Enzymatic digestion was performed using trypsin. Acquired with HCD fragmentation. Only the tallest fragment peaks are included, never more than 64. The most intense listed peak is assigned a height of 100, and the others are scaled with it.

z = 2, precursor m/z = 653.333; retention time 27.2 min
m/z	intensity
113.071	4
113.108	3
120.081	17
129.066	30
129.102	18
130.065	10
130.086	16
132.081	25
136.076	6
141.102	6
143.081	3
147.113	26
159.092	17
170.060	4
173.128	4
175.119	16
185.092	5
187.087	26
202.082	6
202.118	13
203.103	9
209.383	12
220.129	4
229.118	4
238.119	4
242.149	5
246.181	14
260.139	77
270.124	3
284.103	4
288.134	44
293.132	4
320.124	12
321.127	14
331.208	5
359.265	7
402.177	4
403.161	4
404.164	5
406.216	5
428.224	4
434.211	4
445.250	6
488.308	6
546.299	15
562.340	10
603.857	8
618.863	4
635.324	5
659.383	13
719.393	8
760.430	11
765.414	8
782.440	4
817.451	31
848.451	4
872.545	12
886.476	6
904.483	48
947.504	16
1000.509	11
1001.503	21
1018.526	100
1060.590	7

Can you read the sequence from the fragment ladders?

The neutral mass is 1304.651 Da for the 2+ precursor at m/z 653.333.

Start at 19.018 (water plus a proton) and follow the y series from the C-terminus:
y1 175.119: +156.101 = R
y? 331.208: +156.089 = a gap that could be R, or G + V
y? 445.250: +114.042 = N
y? 546.299: +101.049 = T
y? 659.383: +113.084 = L/I
y? 760.430: +101.047 = T
y? 817.451: +57.021 = G
y? 904.483: +87.032 = S
y? 1018.526: +114.043 = N
Last y ion to MH+: 287.13 = a gap that could be M + R, or T + W

b series, read from the N-terminus, beginning at a proton (1.007):
b2 288.134: +287.127 = a gap that could be M + R, or T + W
b3 402.177: +114.043 = N

The steps fix (287.127 Da)NSGTLTN(156.089 Da)R, where a mass stands for residues that they leave open. L stands for leucine or isoleucine, which have the same mass.

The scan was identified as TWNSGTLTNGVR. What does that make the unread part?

- TW: calculated 287.127, observed 287.127
- GV: calculated 156.090, observed 156.089
Calculated mass 1304.647 Da; observed 1304.651 Da.

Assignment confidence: almost certain, 99%
Peak identities: {"159.092": "W immonium", "175.119": "y1", "202.082": "internal NS", "260.139": "a2", "270.124": "b2-H2O", "288.134": "b2", "331.208": "y3", "402.177": "b3", "428.224": "y4-NH3", "445.250": "y4", "546.299": "y5", "659.383": "y6", "760.430": "y7", "817.451": "y8", "886.476": "y9-H2O", "904.483": "y9", "1000.509": "y10-H2O", "1001.503": "y10-NH3", "1018.526": "y10"}